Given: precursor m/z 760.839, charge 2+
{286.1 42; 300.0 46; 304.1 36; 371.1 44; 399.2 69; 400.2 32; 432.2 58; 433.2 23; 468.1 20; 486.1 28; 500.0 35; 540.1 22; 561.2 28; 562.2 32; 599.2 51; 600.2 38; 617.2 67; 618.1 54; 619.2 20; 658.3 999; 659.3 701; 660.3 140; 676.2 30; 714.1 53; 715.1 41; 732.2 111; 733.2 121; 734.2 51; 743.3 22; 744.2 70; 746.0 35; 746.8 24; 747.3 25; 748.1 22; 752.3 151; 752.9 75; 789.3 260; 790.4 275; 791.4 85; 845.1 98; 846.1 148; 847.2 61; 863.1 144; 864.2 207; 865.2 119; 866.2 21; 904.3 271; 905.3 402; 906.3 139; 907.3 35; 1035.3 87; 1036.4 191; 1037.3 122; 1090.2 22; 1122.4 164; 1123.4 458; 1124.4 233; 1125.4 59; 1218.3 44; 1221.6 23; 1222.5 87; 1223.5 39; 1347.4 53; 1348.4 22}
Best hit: LGEVSMDMPEQER [confident, 99%]
Mods: none | Elemental formula: C61H101N17O24S2 | Calculated monoisotopic mass: 1519.6647 Da | Backbone bonds with an ion: 9 of 12 | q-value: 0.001 | Protein's organism: Halobacterium salinarum | Stretches of unproven order: L1-E3, E12-R13
Explained peaks: 658.3 (y(5)), 904.3 (y(7)), 789.3 (y(6)), 1122.4 (y(9)), 732.2 (b(7)), 1035.3 (y(8)), 399.2 (b(4)), 617.2 (b(6)), 432.2 (y(3)), 599.2 (b(6)-H2O), 300.0 (b(3)), 371.1 (a(4)), 286.1 (y(2)-H2O), 304.1 (y(2)), 561.2 (y(4)), 486.1 (b(5)), 1221.6 (y(10)), 433.2 (y(3) isotope), 468.1 (b(5)-H2O)

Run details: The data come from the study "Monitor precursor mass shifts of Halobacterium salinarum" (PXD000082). Organisms in this study: Halobacterium salinarum and Homo sapiens. The study monitors systematic precursor mass shifts in high-resolution LC-MS/MS proteomics data, using tryptic digests of Halobacterium salinarum NRC-1 lysates, including a gas vesicle-depleted lysate, and human lung adenocarcinoma cell line lysates. This run is a gas vesicle-depleted lysate of H. salinarum NRC-1. Sample conditions: strain: NRC-1; material: gas vesicle-depleted cell lysate; medium: complex Halobacterium medium with trace metals (CM+). Cleaved with trypsin. Peptides were fragmented with CID and the spectra were recorded on LTQ Orbitrap. MS2 resolution: low (0.5 m/z tolerance).